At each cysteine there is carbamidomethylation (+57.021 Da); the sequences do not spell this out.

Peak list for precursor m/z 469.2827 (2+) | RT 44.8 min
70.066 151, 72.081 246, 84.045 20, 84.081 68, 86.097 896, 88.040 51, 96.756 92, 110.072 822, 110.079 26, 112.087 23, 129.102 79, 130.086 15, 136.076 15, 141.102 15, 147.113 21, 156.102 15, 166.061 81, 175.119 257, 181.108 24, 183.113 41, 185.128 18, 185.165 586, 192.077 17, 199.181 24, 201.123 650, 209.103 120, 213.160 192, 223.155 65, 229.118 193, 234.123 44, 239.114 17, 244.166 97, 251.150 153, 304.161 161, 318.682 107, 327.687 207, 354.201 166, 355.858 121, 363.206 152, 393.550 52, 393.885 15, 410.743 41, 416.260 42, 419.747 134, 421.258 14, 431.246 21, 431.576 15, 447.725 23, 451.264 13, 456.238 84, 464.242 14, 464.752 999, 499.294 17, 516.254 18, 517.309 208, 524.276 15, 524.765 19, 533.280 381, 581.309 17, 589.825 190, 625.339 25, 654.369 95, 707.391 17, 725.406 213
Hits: {"VIAHTQIR": "almost certain"}
Modifications: none; Formula: C41H72N14O11; Monoisotopic mass: 936.5505 Da; Precursor error: +0.4 ppm; Matched intensity: 53%; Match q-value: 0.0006; Source protein: 60S ribosomal protein L3 (TRIADDRAFT_63703, B3RMI6); Measured neutral mass: 936.551 Da
Matched peaks: 72.081 imm V, 84.045 imm Q-NH3, 86.097 imm L/I, 110.072 imm H, 112.087 imm R-NH3, 175.119 y1, 181.108 int. AH-CO, 185.128 int. IA, 185.165 a2, 209.103 int. AH, 213.160 b2, 239.114 int. HT, 318.682 y5-H2O(2+), 327.687 y5(2+), 354.201 y6-H2O(2+), 363.206 y6(2+), 410.743 y7-H2O(2+), 416.260 y3, 419.747 y7(2+), 421.258 b4, 499.294 y4-H2O, 517.309 y4, 654.369 y5, 707.391 y6-H2O, 725.406 y6

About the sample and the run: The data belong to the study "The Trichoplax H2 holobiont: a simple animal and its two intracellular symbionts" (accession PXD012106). The sample comes from Trichoplax sp. H2. Cleavage enzyme: trypsin. Note that the data were acquired on Q Exactive with HCD fragmentation.